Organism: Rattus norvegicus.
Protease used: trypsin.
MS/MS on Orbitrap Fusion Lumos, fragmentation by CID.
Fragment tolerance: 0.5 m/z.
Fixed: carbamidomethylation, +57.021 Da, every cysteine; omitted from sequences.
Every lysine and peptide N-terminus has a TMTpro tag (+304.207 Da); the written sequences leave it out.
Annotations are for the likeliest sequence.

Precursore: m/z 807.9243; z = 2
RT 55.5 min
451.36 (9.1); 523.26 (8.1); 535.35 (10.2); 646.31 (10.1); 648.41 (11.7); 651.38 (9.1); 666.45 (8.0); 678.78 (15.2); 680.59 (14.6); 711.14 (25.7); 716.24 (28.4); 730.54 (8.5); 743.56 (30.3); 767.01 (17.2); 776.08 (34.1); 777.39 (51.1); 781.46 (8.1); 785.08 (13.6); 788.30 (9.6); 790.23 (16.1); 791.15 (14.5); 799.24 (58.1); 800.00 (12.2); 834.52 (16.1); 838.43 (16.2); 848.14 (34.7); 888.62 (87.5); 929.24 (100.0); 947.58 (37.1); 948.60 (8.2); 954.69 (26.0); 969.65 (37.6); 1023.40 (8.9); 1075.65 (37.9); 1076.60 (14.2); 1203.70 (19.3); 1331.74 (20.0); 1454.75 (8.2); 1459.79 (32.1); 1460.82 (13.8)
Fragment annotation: 523.26 -> y4-17, 535.35 -> b2, 648.41 -> b3, 651.38 -> y5-17, 777.39 -> b4, 781.46 -> y6, 799.24 -> precursor-18^2, 834.52 -> b5, 838.43 -> y7, 947.58 -> b6, 948.60 -> b6 iso1, 1075.65 -> b7, 1076.60 -> b7 iso1, 1203.70 -> b8, 1331.74 -> b9, 1459.79 -> b10, 1460.82 -> b10 iso1
Putative IDs:
  TELEGLQQQQH, 99%
Theoretical neutral mass: 1613.8334 Da
Error: +0.4 ppm
Matched intensity: 39%
Protein match: Golgin subfamily A member 4 (Golga4, Q5U4E6)
Organism: Rattus norvegicus
Measured neutral mass: 1613.834 Da
Termini: one end was not made by the enzyme
Stretches of unproven order: T1-E2